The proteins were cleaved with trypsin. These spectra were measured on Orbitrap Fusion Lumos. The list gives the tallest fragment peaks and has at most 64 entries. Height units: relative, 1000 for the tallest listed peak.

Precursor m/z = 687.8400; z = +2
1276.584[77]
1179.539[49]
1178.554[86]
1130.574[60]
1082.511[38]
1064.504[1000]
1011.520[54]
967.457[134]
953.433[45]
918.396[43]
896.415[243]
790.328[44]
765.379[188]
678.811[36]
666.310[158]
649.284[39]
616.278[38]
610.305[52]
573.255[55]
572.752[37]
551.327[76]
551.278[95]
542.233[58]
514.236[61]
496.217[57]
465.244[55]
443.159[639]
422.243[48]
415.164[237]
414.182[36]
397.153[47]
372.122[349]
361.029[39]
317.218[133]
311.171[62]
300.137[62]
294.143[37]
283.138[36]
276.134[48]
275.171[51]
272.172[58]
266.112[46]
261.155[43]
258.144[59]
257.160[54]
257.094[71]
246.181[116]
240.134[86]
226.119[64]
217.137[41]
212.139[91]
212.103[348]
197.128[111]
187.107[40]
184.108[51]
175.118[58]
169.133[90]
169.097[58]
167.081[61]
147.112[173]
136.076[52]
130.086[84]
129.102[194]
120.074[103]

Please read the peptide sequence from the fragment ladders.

Precursor: m/z 687.8400; charge: 2+; neutral mass: 1373.665 Da.

y ions read from the C-terminal end; the starting point is water plus a proton (19.018):
y1 147.112: +128.094 = K
y2 275.171: +128.059 = Q
y3 422.243: +147.072 = F
y4 551.278: +129.035 = E
y5 666.310: +115.032 = D
y6 765.379: +99.069 = V
y7 896.415: +131.036 = M
y8 967.457: +71.042 = A
y9 1064.504: +97.047 = P
y10 1178.554: +114.050 = N
Remaining mass between the last y ion and MH+: 196.12 = a mass that would fit P + V

b series | from N-terminus | start H+ (1.007):
b2 197.128: +196.121 = a mass that would fit P + V
b3 311.171: +114.043 = N
b 610.305: +299.134 = a gap, left open
b 953.433: +343.128 = a gap, left open
Whole peptide (MH+, less water) minus the last b ion: 403.23 = a gap, left open

Result: [196.121 Da]NPAMVDEFQK, incomplete where a mass is shown.

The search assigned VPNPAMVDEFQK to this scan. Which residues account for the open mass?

VP accounts for the 196.121 gap (calc. 196.121).
Calculated mass 1373.665 Da; observed 1373.665 Da.

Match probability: 99%
Assignments:
y9 1064.504
internal-PN 212.103
y7 896.415
y1-H2O 129.102
y6 765.379
y1 147.112
y5 666.310
y8 967.457
b2 197.128
y4 551.278
a2 169.133
y10 1178.554
y1-NH3 130.086
b3 311.171
internal-PAM 300.137
internal-PAMVD 514.236
y2-NH3 258.144
internal-PA 169.097
y2-H2O 257.160
b6 610.305
internal-PN-CO 184.108
y2 275.171
internal-FQ 276.134
y3 422.243
b9 953.433
y5-NH3 649.284
b10-H2O 1082.511
b3-NH3 294.143
internal-NPAM 414.182
internal-NPA 283.138